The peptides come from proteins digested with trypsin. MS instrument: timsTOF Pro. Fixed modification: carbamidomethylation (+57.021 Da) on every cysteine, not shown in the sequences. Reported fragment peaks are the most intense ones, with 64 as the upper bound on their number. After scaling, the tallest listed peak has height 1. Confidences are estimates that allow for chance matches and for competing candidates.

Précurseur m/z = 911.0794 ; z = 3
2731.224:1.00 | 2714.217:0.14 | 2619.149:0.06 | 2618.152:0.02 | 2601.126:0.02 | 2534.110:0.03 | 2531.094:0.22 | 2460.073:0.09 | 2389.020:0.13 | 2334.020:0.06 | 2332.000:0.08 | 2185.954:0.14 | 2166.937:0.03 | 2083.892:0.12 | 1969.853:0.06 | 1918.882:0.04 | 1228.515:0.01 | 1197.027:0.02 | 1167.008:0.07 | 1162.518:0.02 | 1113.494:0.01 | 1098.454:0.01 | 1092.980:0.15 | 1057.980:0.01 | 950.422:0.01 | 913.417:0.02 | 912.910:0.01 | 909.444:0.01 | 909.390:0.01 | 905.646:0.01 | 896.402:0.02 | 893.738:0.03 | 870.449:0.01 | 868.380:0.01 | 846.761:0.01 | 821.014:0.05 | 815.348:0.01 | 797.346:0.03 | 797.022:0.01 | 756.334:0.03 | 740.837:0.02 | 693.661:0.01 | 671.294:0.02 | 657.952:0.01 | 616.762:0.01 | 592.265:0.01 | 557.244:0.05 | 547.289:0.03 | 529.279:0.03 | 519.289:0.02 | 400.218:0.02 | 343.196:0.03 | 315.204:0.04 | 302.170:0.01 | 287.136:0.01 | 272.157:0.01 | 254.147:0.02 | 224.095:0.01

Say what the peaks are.
mz,ion
756.334,y6
950.422,y8
1113.494,y9
557.244,y9^2+
1228.515,y10
671.294,y11^2+
797.346,y13^2+
1969.853,y16
2083.892,y17
1092.980,y18^2+
2332.000,y19
2389.020,y20
2460.073,y21
2531.094,y22
2618.152,y23
272.157,b3
343.196,b4
400.218,b5
547.289,b6
909.444,b9
1918.882,b17
2166.937,y18-18
2601.126,y23-17
254.147,b3-18
529.279,b6-18
315.204,a4
2731.224,p
287.136,int. SAAG
2619.149,y23 iso1

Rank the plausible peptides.
LSAAGFTNFTQDHLDYHGSMEAYR
Probability: 0.99

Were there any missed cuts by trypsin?
Zero.

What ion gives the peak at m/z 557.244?
The peak at m/z 557.244 comes from y9^2+, that is, the last 9 residues (YHGSMEAYR), charge 2+.

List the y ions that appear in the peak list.
y6, y8, y9, y10, y11, y13, y16, y17, y18, y19, y20, y21, y22 and y23.